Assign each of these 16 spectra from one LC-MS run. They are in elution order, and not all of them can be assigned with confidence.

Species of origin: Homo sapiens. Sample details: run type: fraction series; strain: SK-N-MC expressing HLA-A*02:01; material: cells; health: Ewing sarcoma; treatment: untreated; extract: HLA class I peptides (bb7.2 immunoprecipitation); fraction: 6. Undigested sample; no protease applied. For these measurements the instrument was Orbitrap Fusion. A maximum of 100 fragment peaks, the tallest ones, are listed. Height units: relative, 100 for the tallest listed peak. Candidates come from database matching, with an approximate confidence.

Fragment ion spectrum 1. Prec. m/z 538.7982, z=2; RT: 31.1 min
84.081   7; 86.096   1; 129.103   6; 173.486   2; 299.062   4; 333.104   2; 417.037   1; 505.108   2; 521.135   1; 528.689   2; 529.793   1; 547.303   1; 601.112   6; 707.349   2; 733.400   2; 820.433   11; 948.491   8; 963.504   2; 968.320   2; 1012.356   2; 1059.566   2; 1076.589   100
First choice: KQSSVMQRL (90%)
Formula: C44H81N15O14S
Marked peaks: 84.08: immonium K-NH3 | 86.10: immonium L/I | 529.79: precursor-H2O^2 | 547.30: y4 | 733.40: y6 | 820.43: y7 | 948.49: y8 | 1076.59: precursor

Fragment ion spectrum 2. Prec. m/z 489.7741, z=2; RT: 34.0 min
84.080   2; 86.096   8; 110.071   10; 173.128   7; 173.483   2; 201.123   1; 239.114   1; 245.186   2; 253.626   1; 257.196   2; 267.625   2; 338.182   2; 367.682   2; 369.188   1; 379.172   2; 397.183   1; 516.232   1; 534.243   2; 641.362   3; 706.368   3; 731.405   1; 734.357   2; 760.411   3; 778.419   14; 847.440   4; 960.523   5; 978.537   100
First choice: TVHTGTHLL (99%)
Formula: C43H71N13O13
Marked peaks: 86.10: immonium L/I | 110.07: immonium H | 173.13: a2 | 201.12: b2 | 245.19: y2 | 338.18: b3 | 367.68: b7^2 | 397.18: HTGT internal | 641.36: y6 | 734.36: b7 | 760.41: y7-H2O | 778.42: y7 | 847.44: b8 | 978.54: precursor

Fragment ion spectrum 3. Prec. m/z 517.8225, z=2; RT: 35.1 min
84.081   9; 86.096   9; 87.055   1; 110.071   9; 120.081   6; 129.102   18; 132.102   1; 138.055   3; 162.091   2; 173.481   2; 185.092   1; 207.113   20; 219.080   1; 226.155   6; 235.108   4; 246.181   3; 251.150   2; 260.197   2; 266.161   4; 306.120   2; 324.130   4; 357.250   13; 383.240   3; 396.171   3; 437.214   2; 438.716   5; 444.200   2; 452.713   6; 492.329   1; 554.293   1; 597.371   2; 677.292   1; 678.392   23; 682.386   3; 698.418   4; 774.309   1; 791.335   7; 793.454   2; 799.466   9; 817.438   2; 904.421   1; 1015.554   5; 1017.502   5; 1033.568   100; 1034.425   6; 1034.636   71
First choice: KLIHADPKL (99%)
Formula: C48H83N13O12
Marked peaks: 84.08: immonium K-NH3 | 86.10: immonium L/I | 110.07: immonium H | 132.10: y1 | 260.20: y2 | 357.25: y3 | 492.33: b4 | 678.39: b6 | 793.45: y7 | 1034.64: precursor
Probably co-isolated: SFTTTIHKV (2+), giving 235.11: b2 | 246.18: y2 | 383.24: y3 | 597.37: y5 | 698.42: y6 | 799.47: y7

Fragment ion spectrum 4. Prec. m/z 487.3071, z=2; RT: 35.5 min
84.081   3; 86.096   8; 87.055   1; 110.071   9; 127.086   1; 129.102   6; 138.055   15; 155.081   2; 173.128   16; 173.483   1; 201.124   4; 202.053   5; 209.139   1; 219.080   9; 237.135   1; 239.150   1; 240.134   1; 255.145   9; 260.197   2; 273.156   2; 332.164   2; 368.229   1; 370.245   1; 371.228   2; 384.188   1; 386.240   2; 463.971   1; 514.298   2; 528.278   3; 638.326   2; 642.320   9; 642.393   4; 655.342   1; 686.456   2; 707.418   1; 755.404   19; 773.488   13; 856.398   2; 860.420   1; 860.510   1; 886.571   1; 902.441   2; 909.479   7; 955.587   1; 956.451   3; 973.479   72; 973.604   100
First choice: SLSGKIQKL (85%); else SLSKANLKL (5%)
More than one peptide fits the precursor and some of the fragments.
Formula: C43H80N12O13
Marked peaks, assuming the first: 84.08: immonium K-NH3 | 86.10: immonium L/I | 173.13: a2 | 201.12: b2 | 260.20: y2 | 370.25: y3-H2O | 371.23: y3-NH3 | 686.46: y6 | 773.49: y7 | 886.57: y8 | 973.60: precursor
Probably co-isolated: AM[Oxidation]INSSVHV (2+), giving 219.08: b2 | 255.15: y2 | 332.16: b3 | 528.28: y5 | 642.32: y6 | 755.40: y7 | 856.40: b8 | 902.44: y8

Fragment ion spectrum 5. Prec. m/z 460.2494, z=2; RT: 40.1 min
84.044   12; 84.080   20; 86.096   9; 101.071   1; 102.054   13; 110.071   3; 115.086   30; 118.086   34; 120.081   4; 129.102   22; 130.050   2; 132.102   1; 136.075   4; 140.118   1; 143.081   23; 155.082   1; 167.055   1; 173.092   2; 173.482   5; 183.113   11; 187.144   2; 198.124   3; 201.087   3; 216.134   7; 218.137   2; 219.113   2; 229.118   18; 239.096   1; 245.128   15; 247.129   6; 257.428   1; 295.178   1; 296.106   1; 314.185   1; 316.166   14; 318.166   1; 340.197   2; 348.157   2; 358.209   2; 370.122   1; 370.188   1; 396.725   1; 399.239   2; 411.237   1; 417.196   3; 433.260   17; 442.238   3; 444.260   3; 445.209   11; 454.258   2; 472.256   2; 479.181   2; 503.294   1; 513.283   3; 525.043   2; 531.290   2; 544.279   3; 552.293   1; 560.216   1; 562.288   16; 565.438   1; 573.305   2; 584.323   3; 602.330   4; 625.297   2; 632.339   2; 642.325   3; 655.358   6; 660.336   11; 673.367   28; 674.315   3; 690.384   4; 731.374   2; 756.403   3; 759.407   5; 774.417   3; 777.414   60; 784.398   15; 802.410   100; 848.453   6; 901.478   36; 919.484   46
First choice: AASKPFAEV (99%)
Formula: C42H66N10O13
Marked peaks: 84.04: immonium E-H2O | 84.08: immonium K-NH3 | 102.05: immonium E | 115.09: a2 | 118.09: y1 | 120.08: immonium F | 143.08: b2 | 173.09: AE-CO internal | 198.12: SK-H2O internal | 201.09: AE internal | 216.13: SK internal | 219.11: FA internal | 229.12: y2-H2O | 245.13: PF internal | 247.13: y2 | 316.17: PFA internal | 318.17: y3 | 340.20: b4-H2O | 348.16: FAE internal | 358.21: b4 | 444.26: KPFA internal | 445.21: PFAE internal | 544.28: y5-H2O | 562.29: y5 | 584.32: b6-H2O | 602.33: b6 | 655.36: b7-H2O | 673.37: b7 | 690.38: y6 | 759.41: y7-H2O | 774.42: a8 | 777.41: y7 | 784.40: b8-H2O | 802.41: b8 | 848.45: y8 | 919.48: precursor

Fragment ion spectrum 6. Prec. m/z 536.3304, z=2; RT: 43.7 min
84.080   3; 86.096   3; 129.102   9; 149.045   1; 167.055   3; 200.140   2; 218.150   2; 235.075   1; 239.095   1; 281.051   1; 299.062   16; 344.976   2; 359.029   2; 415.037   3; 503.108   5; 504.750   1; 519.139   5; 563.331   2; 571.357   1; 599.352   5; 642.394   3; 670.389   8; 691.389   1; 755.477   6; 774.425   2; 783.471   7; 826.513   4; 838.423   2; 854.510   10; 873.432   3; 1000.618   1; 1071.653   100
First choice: RIISEAIAKA (85%); else anything else (15%)
Formula: C47H86N14O14
Marked peaks: 84.08: immonium K-NH3 | 86.10: immonium L/I | 200.14: y2-H2O | 218.15: y2 | 571.36: a5 | 599.35: b5 | 642.39: a6 | 670.39: b6 | 755.48: a7 | 783.47: b7 | 826.51: a8 | 854.51: b8 | 1071.65: precursor

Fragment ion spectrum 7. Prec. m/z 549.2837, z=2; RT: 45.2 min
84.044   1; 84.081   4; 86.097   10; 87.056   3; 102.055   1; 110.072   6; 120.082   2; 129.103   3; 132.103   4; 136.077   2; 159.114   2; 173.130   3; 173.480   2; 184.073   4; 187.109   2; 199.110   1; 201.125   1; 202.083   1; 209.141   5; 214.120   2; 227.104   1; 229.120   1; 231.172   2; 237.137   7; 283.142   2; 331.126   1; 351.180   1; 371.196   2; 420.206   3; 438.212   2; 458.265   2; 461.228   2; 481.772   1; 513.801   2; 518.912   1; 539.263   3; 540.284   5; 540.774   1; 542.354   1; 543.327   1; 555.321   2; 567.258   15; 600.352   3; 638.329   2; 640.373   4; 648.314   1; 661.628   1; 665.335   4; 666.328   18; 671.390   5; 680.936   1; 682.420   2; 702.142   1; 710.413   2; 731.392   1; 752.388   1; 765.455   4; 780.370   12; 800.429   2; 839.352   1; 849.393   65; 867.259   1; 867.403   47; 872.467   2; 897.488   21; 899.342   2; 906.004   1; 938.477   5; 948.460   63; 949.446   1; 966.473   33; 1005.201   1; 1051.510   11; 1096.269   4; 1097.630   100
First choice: HVNSEVNSVL (99%)
Formula: C46H76N14O17
Marked peaks: 84.04: immonium E-H2O | 86.10: immonium L/I | 87.06: immonium N | 102.06: immonium E | 110.07: immonium H | 132.10: y1 | 159.11: SV-CO internal | 184.07: NS-H2O internal | 187.11: SV internal | 201.13: EV-CO internal | 202.08: NS internal | 209.14: a2 | 214.12: VN internal | 229.12: EV internal | 231.17: y2 | 237.14: b2 | 331.13: NSE internal | 351.18: b3 | 420.21: b4-H2O | 438.21: b4 | 539.26: a5 | 540.28: precursor-H2O^2 | 540.77: precursor-NH3^2 | 567.26: b5 | 638.33: a6 | 648.31: b6-H2O | 666.33: b6 | 780.37: b7 | 849.39: b8-H2O | 867.40: b8 | 938.48: a9 | 948.46: b9-H2O | 949.45: b9-NH3 | 966.47: b9

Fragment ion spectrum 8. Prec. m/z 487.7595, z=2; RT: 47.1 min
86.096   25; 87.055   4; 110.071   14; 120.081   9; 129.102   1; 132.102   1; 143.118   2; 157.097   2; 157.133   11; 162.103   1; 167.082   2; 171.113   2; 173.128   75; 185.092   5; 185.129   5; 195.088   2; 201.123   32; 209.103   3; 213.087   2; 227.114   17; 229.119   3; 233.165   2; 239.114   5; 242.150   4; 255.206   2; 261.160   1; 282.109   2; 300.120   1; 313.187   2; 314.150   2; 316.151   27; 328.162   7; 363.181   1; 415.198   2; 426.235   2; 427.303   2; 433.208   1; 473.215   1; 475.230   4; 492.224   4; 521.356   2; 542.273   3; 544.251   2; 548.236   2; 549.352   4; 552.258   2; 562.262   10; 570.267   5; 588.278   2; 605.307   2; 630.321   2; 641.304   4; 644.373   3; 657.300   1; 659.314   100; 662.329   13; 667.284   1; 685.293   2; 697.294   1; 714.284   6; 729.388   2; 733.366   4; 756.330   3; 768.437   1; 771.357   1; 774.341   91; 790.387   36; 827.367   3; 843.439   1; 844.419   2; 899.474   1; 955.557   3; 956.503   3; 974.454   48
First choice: ALGAGIERMG (99%)
Formula: C40H71N13O13S
Marked peaks: 86.10: immonium L/I | 157.13: a2 | 185.13: b2 | 242.15: b3 | 313.19: b4 | 363.18: y3 | 492.22: y4 | 588.28: y5-NH3 | 605.31: y5 | 662.33: y6 | 733.37: y7 | 768.44: b8 | 790.39: y8 | 899.47: b9
Probably co-isolated: SLDPSFTHA (2+), giving 201.12: b2 | 227.11: y2 | 316.15: b3 | 328.16: y3 | 475.23: y4 | 562.26: y5 | 659.31: y6 | 774.34: y7

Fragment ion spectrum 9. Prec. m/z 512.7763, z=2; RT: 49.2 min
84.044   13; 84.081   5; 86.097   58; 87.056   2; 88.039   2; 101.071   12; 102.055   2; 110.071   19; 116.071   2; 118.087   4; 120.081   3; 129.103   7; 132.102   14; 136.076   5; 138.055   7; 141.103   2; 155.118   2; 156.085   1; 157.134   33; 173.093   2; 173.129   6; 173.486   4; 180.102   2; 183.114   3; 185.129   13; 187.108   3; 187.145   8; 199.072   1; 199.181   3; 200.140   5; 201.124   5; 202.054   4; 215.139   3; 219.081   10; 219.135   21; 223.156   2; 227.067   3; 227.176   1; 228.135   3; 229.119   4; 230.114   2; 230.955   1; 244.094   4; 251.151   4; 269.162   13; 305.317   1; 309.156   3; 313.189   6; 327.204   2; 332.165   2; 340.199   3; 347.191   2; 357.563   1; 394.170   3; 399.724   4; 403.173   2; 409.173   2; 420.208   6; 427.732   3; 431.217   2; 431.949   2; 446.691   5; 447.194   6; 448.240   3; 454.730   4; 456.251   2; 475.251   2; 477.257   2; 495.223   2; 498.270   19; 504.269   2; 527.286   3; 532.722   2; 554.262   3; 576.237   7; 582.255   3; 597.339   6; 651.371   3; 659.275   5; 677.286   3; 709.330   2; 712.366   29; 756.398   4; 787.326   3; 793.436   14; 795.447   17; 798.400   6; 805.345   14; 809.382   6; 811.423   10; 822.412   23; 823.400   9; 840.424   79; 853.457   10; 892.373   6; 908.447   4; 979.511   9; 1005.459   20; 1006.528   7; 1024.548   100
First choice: AIQDVTGAHI (99%)
Formula: C44H73N13O15
Marked peaks: 84.04: immonium Q-NH3 | 86.10: immonium L/I | 88.04: immonium D | 101.07: immonium Q | 110.07: immonium H | 132.10: y1 | 157.13: a2 | 173.13: VT-CO internal | 183.11: VT-H2O internal | 185.13: b2 | 201.12: VT internal | 230.11: TGA internal | 244.09: QD internal | 251.15: y2-H2O | 269.16: y2 | 313.19: b3 | 340.20: y3 | 477.26: y9^2 | 498.27: y5 | 504.27: precursor-NH3^2 | 527.29: b5 | 597.34: y6 | 712.37: y7 | 756.40: b8 | 822.41: y8-H2O | 823.40: y8-NH3 | 840.42: y8 | 1024.55: precursor
Probably co-isolated: NLVDHTEVV (2+), giving 118.09: y1 | 228.14: b2 | 327.20: b3 | 798.40: y7 | 809.38: b7 | 908.45: b8

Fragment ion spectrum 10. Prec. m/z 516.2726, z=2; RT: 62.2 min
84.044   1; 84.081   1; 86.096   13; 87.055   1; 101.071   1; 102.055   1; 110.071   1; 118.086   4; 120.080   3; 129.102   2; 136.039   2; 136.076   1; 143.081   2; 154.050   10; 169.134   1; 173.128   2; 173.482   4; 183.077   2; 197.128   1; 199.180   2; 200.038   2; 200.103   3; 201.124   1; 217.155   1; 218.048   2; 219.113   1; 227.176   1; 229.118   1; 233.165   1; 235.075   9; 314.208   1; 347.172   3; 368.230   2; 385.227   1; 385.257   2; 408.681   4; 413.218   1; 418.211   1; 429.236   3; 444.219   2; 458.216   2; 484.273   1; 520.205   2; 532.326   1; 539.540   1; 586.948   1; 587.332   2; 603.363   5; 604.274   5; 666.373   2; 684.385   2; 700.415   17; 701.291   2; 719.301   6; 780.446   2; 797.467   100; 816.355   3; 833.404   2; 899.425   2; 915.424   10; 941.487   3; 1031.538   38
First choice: SM[Oxidation]PPAFPRL (99%)
Formula: C47H74N12O12S
Marked peaks: 86.10: immonium L/I | 120.08: immonium F | 219.11: AF internal | 235.08: b2 | 368.23: y3-NH3 | 385.26: y3 | 413.22: PPAF internal | 484.27: precursor-CH4SO^2 | 532.33: y4 | 603.36: y5 | 666.37: PPAFPR internal | 700.42: y6 | 780.45: y7-NH3 | 797.47: y7 | 1031.54: precursor
Probably co-isolated: AQFAGEDPVV (2+), giving 118.09: y1 | 200.10: b2 | 217.16: y2 | 314.21: y3 | 347.17: b3 | 418.21: b4 | 429.24: y4 | 604.27: b6 | 719.30: b7 | 816.36: b8 | 833.40: y8 | 915.42: b9

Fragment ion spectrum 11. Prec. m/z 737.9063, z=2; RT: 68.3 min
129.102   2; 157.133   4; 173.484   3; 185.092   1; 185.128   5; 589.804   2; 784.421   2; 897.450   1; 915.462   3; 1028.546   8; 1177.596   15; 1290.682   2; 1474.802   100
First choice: ALLPSVKEDKMLM (60%); else anything else (40%)
Marked peaks: 157.13: a2 | 185.13: b2 | 1177.60: y10 | 1290.68: y11 | 1474.80: precursor

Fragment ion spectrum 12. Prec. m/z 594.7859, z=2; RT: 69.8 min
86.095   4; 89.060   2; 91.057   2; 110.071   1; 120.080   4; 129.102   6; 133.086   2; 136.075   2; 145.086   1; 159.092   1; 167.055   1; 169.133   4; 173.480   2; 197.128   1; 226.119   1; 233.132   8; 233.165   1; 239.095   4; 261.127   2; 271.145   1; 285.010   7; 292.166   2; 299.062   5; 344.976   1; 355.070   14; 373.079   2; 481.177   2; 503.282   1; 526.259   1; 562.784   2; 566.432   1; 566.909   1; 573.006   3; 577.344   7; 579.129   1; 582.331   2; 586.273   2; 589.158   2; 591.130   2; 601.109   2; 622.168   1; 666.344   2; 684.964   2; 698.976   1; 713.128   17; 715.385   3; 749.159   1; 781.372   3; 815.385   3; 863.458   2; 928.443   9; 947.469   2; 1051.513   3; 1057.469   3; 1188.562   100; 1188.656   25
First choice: M[Oxidation]LFDYKDQL (90%)
Formula: C54H81N11O17S
Marked peaks: 86.10: immonium L/I | 120.08: immonium F | 136.08: immonium Y | 197.13: b2-CH4SO | 233.13: a2 | 261.13: b2 | 503.28: y4 | 562.78: precursor-CH4SO^2 | 586.27: precursor-NH3^2 | 666.34: y5 | 781.37: y6 | 928.44: y7 | 1057.47: b8 | 1188.56: precursor

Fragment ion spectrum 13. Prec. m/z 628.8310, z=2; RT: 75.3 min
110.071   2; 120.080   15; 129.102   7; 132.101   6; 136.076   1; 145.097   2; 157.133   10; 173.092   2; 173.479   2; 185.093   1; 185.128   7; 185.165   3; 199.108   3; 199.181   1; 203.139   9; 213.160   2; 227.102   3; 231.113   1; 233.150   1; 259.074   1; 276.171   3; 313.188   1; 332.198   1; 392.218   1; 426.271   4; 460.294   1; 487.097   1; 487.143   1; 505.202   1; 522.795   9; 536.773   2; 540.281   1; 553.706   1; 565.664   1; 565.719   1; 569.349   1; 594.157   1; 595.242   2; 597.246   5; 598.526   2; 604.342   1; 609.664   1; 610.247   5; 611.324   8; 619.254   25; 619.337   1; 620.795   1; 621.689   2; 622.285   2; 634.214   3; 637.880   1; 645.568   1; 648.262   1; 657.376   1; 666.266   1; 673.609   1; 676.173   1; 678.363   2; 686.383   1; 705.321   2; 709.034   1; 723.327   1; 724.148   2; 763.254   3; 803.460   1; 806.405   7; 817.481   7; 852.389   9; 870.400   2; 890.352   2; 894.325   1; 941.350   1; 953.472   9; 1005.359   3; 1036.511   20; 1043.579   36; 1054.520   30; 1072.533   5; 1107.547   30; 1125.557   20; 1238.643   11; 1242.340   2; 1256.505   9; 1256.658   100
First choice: ALFKSGSDFTAL (99%)
Formula: C58H89N13O18
Marked peaks: 120.08: immonium F | 132.10: y1 | 157.13: a2 | 185.13: b2 | 203.14: y2 | 332.20: b3 | 460.29: b4 | 536.77: y10^2 | 604.34: b6 | 806.41: b8 | 953.47: b9 | 1036.51: b10-H2O | 1054.52: b10 | 1072.53: y10 | 1107.55: b11-H2O | 1125.56: b11 | 1256.66: precursor

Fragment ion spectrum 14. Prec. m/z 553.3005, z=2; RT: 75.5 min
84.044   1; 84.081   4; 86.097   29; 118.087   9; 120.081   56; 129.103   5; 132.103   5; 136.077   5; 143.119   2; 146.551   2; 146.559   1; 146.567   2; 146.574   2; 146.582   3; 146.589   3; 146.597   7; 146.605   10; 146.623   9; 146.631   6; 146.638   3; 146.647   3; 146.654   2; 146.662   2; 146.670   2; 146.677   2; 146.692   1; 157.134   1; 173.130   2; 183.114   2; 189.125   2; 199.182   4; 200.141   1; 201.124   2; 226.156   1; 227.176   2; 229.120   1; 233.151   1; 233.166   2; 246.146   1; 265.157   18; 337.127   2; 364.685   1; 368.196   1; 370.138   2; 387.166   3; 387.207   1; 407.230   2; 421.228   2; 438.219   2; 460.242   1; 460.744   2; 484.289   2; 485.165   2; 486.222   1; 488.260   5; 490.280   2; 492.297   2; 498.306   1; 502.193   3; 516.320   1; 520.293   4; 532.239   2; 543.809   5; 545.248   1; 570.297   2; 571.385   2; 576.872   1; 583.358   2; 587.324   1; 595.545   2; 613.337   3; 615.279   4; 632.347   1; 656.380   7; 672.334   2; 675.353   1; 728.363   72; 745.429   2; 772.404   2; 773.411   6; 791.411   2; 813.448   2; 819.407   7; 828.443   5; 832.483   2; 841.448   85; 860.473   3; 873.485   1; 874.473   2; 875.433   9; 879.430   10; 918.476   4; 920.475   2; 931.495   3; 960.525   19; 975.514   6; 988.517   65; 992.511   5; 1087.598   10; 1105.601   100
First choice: ILDRDDIFV (99%)
Formula: C50H80N12O16
Marked peaks: 86.10: immonium L/I | 118.09: y1 | 120.08: immonium F | 199.18: a2 | 201.12: LD-CO internal | 227.18: b2 | 229.12: LD internal | 265.16: y2 | 364.69: b6^2 | 387.17: DRD internal | 421.23: b7^2 | 498.31: b4 | 502.19: DRDD internal | 613.34: b5 | 728.36: b6 | 813.45: a7 | 841.45: b7 | 879.43: y7 | 960.53: a8 | 988.52: b8 | 992.51: y8 | 1105.60: precursor

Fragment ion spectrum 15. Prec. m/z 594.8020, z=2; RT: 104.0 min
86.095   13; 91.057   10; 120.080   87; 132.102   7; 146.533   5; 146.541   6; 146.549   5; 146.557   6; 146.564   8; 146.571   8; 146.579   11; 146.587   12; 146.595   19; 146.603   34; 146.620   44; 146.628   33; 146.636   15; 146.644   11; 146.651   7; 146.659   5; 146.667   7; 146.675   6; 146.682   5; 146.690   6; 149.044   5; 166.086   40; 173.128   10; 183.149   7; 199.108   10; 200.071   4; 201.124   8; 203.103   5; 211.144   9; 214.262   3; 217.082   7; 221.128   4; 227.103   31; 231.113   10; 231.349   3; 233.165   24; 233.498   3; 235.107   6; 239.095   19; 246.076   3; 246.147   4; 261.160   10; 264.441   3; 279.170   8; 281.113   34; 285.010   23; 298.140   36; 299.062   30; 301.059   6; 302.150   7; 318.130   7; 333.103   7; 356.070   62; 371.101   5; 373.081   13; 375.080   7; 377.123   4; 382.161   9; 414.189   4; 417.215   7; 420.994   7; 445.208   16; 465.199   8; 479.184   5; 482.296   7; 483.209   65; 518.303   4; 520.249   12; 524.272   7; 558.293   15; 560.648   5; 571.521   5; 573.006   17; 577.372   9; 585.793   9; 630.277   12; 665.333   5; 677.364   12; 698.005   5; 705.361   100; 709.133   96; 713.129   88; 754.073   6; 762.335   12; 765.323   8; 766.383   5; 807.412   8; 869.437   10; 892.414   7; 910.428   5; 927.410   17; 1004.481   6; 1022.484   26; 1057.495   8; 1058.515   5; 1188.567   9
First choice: FTAPTFTGSFL (90%)
Formula: C58H81N11O16
Marked peaks: 86.10: immonium L/I | 120.08: immonium F | 132.10: y1 | 221.13: a2 | 231.11: b2-H2O | 279.17: y2 | 302.15: b3-H2O | 417.22: b4 | 524.27: y5 | 585.79: precursor-H2O^2 | 665.33: b6 | 766.38: b7 | 869.44: y8 | 892.41: b9-H2O | 910.43: b9 | 1057.50: b10
Probably co-isolated: FLPEAFTTDF (2+), giving 166.09: y1 | 261.16: b2 | 281.11: y2 | 382.16: y3 | 483.21: y4 | 558.29: b5 | 630.28: y5 | 705.36: b6 | 927.41: y8 | 1022.48: b9

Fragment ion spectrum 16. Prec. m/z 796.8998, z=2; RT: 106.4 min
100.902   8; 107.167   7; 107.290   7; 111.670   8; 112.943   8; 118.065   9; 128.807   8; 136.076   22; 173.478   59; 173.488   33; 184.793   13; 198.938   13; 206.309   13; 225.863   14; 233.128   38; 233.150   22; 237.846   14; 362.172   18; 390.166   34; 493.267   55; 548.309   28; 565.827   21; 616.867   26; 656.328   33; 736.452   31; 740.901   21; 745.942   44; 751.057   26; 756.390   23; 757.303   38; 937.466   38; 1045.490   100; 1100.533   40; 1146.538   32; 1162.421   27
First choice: GLIYTPYEYPYTL (90%)
Formula: C79H109N13O22
Marked peaks: 136.08: immonium Y | 233.15: y2 | 362.17: YTP internal | 390.17: PYE internal | 493.27: y4 | 548.31: b5 | 656.33: y5 | 937.47: b8 | 1045.49: y8 | 1100.53: b9 | 1146.54: y9